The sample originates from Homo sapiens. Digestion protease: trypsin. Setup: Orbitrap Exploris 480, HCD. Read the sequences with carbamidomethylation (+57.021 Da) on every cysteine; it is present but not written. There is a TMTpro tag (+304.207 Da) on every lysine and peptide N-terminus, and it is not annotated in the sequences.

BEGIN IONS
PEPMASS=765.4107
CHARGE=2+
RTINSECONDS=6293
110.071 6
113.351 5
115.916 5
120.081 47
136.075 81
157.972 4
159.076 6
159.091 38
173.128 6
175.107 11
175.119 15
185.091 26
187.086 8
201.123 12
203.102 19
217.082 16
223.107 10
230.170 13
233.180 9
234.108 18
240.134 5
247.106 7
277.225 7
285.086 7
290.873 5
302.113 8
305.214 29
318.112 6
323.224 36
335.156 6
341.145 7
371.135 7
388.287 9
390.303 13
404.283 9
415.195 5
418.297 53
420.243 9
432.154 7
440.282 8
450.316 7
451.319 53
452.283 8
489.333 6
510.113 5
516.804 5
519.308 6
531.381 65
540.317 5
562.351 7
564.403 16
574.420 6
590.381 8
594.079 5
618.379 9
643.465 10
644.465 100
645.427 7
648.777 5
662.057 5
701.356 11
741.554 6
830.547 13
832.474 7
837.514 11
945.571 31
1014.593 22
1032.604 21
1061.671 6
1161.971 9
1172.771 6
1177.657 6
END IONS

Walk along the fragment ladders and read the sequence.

From precursor m/z 765.4107 and charge 2+, the neutral mass comes to 1528.807 Da.

The b ions, taken from the N-terminus, build up from a proton (1.007):
b1 418.297: +417.290 = L/I with the terminal +304.21
b2 531.381: +113.084 = L/I
b3 644.465: +113.084 = L/I
b4 830.547: +186.082 = W
b5 945.571: +115.024 = D
b6 1032.604: +87.033 = S
Gap between the last b ion and the whole peptide (MH+, less water): 479.20 = residues left unassigned

Result: LLLWDS<479.20>, incomplete where a mass is shown. I and L are not distinguished.

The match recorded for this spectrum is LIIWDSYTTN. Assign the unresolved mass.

479.20 Da is YTTN, whose residues add up to 479.202.
Whole peptide: calculated 1528.810 Da, measured 1528.807.

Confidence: very high, 99%
Annotated peaks:
m/z 234.108: y2
m/z 335.156: y3
m/z 418.297: b1
m/z 531.381: b2
m/z 644.465: b3
m/z 830.547: b4
m/z 945.571: b5
m/z 1032.604: b6
m/z 217.082: y2-NH3
m/z 1014.593: b6-H2O
m/z 1177.657: b7-H2O
m/z 390.303: a1
m/z 175.107: int(TT-CO)
m/z 185.091: int(TT-H2O)
m/z 203.102: int(TT)
m/z 302.113: int(WD)
m/z 415.195: int(IWD)
m/z 136.075: Imm-Y
m/z 159.091: Imm-W
m/z 305.214: tag ion